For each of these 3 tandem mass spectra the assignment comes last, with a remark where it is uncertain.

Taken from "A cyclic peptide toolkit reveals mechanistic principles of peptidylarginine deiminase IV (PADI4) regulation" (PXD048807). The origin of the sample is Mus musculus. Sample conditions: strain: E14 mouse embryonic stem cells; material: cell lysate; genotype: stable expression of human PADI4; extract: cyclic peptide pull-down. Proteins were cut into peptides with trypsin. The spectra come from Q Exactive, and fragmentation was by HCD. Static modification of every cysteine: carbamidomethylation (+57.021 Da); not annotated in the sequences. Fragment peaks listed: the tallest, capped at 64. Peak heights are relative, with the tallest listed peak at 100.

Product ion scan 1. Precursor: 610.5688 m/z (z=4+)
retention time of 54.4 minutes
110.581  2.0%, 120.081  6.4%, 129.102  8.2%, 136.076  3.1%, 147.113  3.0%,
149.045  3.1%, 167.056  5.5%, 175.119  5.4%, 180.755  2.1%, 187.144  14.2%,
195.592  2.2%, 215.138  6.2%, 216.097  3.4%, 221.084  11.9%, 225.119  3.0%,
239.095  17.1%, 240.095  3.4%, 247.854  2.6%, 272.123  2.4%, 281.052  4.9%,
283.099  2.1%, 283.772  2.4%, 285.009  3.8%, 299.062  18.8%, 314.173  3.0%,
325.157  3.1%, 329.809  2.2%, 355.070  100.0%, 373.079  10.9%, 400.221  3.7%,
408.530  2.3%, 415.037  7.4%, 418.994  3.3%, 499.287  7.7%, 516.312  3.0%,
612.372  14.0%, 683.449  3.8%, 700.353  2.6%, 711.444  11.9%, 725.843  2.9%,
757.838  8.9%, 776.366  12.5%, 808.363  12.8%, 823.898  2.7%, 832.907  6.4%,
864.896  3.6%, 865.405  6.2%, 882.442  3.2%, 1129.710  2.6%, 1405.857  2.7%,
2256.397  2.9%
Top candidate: KGDVVIVLTGW(diox)RPGSGFTNTM(ox)R
P(correct): 0.30
Assignments: [(120.081, "immonium F"), (175.119, "y1"), (400.221, "b4"), (499.287, "b5"), (612.372, "b6"), (711.444, "b7"), (725.843, "y13-CH4SO^2"), (757.838, "y13^2"), (776.366, "y14-CH4SO^2"), (808.363, "y14^2"), (832.907, "y15-CH4SO^2"), (864.896, "y15^2"), (865.405, "y15^2 iso1")]

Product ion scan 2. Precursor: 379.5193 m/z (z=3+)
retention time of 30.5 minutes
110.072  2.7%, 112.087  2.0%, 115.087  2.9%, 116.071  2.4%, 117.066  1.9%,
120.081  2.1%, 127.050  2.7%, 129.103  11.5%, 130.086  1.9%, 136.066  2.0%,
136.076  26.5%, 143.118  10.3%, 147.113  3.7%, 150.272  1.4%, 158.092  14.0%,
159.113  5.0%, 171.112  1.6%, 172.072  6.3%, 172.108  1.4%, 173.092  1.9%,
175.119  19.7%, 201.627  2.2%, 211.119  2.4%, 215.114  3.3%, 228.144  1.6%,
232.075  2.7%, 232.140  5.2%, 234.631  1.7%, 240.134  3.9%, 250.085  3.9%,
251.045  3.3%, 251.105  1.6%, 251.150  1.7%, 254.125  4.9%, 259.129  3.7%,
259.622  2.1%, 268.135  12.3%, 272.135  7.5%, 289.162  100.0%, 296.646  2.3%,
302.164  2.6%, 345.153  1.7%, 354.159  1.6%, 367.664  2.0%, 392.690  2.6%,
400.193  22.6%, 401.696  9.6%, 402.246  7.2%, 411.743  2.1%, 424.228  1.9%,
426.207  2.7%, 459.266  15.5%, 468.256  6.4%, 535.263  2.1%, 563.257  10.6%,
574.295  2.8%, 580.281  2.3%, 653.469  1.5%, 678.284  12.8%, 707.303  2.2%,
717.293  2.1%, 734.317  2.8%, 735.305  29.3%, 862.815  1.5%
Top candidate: GR(me)GDYDGIGGR
P(correct): 0.85
Modifications: methylation on R2
Bond coverage: 8 of 10
Order not fixed by the main ion series: G1-R2, G3-D4
Assignments: [(112.087, "immonium R-NH3"), (136.076, "immonium Y"), (143.118, "internal-GI-CO"), (158.092, "y1-NH3"), (171.112, "internal-GI"), (175.119, "y1"), (201.627, "y4^2"), (211.119, "b2-NH3"), (215.114, "y2-NH3"), (228.144, "b2"), (232.140, "y2"), (272.135, "y3-NH3"), (289.162, "y3"), (400.193, "b4"), (402.246, "y4"), (459.266, "y5"), (535.263, "a5"), (563.257, "b5"), (574.295, "y6"), (678.284, "b6"), (717.293, "b7-H2O"), (735.305, "b7")]

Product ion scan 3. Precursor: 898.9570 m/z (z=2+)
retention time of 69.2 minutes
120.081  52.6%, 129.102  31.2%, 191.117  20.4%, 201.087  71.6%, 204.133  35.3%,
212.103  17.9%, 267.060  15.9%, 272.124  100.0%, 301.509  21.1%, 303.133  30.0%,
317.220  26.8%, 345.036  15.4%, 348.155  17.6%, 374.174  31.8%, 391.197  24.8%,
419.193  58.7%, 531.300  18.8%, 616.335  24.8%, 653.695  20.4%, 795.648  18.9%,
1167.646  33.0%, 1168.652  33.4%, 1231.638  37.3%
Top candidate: AQ(deam)AFFPNM(ox)VNMLVLGK
P(correct): 0.45
Other candidates: AQ(deam)AFFPNMVNM(ox)LVLGK (0.45)
Localization is not certain.
Assignments, assuming the first: [(120.081, "immonium F"), (129.102, "y1-H2O"), (201.087, "b2"), (204.133, "y2"), (212.103, "internal-PN"), (272.124, "b3"), (317.220, "y3"), (348.155, "internal-Q(deam)AF"), (391.197, "a4"), (419.193, "b4"), (616.335, "y11^2"), (1231.638, "y11")]